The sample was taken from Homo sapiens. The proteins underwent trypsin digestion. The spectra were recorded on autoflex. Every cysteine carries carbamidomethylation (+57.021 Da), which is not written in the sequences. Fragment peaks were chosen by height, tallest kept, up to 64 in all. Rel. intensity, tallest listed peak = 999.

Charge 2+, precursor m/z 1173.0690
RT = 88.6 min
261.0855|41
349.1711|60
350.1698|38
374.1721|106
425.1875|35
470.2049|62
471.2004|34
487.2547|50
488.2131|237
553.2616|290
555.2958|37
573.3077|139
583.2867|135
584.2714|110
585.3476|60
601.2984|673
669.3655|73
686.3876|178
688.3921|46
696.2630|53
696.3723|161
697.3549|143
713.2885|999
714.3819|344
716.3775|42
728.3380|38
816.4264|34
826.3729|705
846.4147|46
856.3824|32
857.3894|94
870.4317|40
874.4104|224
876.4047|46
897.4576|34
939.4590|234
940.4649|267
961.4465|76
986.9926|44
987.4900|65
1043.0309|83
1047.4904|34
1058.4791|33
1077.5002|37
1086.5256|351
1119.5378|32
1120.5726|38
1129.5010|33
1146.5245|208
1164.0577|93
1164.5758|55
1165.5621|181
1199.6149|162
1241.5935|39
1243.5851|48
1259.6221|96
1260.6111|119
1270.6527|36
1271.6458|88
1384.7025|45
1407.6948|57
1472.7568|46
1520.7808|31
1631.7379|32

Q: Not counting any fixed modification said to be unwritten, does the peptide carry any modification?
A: Modifications to report: none.

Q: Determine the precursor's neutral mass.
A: 2344.123 Da; that is (m/z − 1.00728) times 2.

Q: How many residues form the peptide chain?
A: A total of 20 residues.

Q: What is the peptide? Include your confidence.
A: EMLNLLCSNALFIICGFDSK
Posterior probability: 0.99

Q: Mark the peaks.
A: y6+ (713.2885), y7+ (826.3729), b5+ (601.2984), y9+ (1086.5256), b6+ (714.3819), y5+ (553.2616), y8+ M+1 (940.4649), b4+ (488.2131), y8+ (939.4590), b7+ (874.4104), b10+ (1146.5245), a6+ (686.3876), y10+ (1199.6149), b6-H2O+ (696.3723), b6-NH3+ (697.3549), a5+ (573.3077), b5-H2O+ (583.2867), b5-NH3+ (584.2714), b3+ (374.1721), b11+ (1259.6221), b7-NH3+ (857.3894), p-H2O++ (1164.0577), y18++ (1043.0309), b8+ (961.4465), b4-H2O+ (470.2049), y3+ (349.1711), p-NH3++ (1164.5758), y6-NH3+ (696.2630), a7+ (846.4147), y12+ (1384.7025), b2+ (261.0855), b11-H2O+ (1241.5935), y11+ (1270.6527), b10-NH3+ (1129.5010), b9-NH3+ (1058.4791), y14+ (1631.7379)

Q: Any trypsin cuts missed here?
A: No.